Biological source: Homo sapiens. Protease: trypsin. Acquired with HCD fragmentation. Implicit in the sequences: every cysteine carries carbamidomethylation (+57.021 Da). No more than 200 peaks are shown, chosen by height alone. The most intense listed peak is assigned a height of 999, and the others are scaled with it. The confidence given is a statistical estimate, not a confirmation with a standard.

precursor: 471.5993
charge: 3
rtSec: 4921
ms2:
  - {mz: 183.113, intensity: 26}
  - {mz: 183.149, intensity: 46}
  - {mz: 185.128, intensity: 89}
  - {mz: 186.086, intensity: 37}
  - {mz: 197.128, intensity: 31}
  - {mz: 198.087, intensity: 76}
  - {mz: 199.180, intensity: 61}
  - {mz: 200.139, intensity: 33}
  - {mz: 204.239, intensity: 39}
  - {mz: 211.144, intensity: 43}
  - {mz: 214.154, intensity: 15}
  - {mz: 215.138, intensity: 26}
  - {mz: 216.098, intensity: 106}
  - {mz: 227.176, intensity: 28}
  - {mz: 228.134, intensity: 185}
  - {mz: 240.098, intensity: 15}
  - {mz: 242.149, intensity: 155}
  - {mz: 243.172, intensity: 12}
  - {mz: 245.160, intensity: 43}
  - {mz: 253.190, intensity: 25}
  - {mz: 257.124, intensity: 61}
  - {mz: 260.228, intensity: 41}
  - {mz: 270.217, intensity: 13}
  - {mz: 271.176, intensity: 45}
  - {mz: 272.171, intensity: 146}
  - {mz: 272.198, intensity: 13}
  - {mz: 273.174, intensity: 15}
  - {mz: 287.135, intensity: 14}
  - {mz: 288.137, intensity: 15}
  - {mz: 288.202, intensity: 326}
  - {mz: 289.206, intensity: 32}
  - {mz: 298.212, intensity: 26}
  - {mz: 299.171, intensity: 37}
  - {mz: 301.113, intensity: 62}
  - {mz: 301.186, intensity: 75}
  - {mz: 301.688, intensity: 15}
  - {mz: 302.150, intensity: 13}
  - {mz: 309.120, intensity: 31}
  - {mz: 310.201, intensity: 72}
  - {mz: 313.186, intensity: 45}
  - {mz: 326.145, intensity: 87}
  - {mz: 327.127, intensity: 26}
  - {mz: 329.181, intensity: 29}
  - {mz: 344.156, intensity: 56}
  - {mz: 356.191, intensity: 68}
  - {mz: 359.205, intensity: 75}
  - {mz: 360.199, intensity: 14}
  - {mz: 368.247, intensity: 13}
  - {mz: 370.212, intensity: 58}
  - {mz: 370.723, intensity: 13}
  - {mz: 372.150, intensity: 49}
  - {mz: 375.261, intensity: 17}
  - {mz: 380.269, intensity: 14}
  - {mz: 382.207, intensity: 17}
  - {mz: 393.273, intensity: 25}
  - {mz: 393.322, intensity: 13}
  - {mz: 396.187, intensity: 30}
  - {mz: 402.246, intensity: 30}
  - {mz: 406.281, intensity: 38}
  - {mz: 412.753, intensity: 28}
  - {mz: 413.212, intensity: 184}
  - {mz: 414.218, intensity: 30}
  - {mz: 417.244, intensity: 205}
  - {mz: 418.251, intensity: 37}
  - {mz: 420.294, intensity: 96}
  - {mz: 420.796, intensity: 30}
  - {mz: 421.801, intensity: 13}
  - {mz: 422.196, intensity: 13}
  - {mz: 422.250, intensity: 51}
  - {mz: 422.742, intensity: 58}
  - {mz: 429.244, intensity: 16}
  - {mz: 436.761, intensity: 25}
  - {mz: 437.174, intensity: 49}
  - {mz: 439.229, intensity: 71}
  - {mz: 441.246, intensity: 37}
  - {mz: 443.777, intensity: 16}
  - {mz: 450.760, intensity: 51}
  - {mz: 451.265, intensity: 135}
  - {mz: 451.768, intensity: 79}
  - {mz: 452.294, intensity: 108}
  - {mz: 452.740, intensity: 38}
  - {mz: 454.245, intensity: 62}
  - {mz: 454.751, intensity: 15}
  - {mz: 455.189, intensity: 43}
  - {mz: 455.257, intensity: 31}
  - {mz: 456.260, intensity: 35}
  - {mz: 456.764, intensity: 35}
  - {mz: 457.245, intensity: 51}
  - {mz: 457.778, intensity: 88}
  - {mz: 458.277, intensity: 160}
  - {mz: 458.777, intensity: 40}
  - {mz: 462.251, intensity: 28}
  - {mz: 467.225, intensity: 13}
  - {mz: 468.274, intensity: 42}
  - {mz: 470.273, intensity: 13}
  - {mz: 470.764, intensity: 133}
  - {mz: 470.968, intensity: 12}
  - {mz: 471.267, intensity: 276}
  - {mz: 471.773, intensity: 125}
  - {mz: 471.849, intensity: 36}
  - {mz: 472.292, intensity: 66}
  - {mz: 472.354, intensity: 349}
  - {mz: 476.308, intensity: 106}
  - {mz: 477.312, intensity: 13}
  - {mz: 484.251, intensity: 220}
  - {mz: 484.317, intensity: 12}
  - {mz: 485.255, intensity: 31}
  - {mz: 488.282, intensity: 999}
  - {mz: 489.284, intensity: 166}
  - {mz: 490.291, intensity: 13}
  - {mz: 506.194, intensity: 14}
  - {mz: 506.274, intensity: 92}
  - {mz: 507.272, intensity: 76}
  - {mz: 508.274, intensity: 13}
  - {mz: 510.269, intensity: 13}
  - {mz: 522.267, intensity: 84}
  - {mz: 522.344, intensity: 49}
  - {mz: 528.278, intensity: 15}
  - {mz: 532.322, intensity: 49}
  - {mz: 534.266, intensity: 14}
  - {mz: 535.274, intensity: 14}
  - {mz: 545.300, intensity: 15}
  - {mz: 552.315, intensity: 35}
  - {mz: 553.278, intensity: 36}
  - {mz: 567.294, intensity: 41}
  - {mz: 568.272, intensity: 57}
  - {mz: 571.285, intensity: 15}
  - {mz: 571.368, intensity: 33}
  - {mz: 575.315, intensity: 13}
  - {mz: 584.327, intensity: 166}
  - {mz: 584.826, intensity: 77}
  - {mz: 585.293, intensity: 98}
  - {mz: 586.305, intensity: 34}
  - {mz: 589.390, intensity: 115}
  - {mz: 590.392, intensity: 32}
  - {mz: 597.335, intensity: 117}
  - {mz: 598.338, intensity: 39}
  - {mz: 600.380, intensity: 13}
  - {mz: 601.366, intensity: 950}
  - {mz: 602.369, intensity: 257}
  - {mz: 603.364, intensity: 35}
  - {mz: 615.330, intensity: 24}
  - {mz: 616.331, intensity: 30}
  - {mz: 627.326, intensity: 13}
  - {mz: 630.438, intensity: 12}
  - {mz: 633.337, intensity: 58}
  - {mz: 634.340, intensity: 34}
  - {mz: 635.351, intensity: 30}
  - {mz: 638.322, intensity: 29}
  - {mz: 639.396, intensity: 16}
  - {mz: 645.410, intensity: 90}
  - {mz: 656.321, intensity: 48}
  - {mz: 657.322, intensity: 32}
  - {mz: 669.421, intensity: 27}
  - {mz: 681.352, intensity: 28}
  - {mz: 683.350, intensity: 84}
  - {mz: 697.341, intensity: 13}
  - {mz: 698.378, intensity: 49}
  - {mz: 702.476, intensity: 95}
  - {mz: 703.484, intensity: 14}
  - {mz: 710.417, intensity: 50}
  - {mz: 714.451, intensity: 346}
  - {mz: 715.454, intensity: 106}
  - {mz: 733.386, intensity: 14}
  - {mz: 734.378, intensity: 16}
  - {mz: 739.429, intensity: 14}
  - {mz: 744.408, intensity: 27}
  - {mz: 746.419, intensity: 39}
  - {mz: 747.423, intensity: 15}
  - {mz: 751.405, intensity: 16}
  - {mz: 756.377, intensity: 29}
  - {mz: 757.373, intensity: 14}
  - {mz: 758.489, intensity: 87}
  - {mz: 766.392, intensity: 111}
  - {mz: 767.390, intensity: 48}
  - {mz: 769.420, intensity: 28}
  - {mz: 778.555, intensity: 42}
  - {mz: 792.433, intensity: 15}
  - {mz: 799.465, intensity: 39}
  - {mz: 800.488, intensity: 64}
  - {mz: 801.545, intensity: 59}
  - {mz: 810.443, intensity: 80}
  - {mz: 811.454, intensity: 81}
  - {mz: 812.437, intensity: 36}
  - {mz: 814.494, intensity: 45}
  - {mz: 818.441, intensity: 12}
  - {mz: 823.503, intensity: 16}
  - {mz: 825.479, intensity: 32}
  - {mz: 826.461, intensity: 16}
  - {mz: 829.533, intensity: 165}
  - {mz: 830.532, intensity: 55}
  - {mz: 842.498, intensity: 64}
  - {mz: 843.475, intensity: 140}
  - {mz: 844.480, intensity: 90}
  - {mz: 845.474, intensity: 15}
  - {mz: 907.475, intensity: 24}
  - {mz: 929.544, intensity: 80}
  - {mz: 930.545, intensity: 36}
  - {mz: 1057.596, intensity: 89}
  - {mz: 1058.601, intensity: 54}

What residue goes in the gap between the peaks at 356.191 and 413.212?
Between the peaks lies a gap of 57.021, matching glycine (G), for which the residue mass is 57.021.

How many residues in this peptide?
A total of 13 residues.

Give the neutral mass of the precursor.
1411.776 Da, from (m/z − 1.00728) × 3.

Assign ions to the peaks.
  288.202 y2
  417.244 y3
  488.282 y4
  601.366 y5
  301.186 y5²⁺
  714.451 y6
  929.544 y8
  1057.596 y10
  228.134 b2
  356.191 b3
  413.212 b4
  484.251 b5
  571.285 b6
  271.176 y2-NH3
  470.273 y4-H2O
  825.479 y7-NH3
  412.753 y7-H2O²⁺
  456.764 y8-NH3²⁺
  584.327 y11-H2O²⁺
  396.187 b4-NH3
  467.225 b5-NH3
  200.139 a2
  185.128 int(IA)
  186.086 int(QG)
  198.087 int(SQ-H2O)
  199.180 int(II-CO)
  214.154 int(LQ-CO)
  216.098 int(SQ)
  227.176 int(II)
  242.149 int(LQ)
  257.124 int(QGA)
  287.135 int(ASQ)
  298.212 int(IIA)
  299.171 int(LQG)
  329.181 int(SQI)
  344.156 int(QGAS)
  289.206 y2 iso1
  301.688 y5²⁺ iso1
  414.218 b4 iso1
  418.251 y3 iso1
  485.255 b5 iso1
  489.284 y4 iso1
  490.291 y4 iso2
  584.826 y11-H2O²⁺ iso1
  602.369 y5 iso1
  715.454 y6 iso1
  930.545 y8 iso1
  1058.601 y10 iso1

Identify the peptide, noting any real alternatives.
* [Carbamyl]-ALQGASQIIAEIR	99%

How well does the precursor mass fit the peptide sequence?
The m/z calculates to 471.6001, so the error is -1.6 ppm.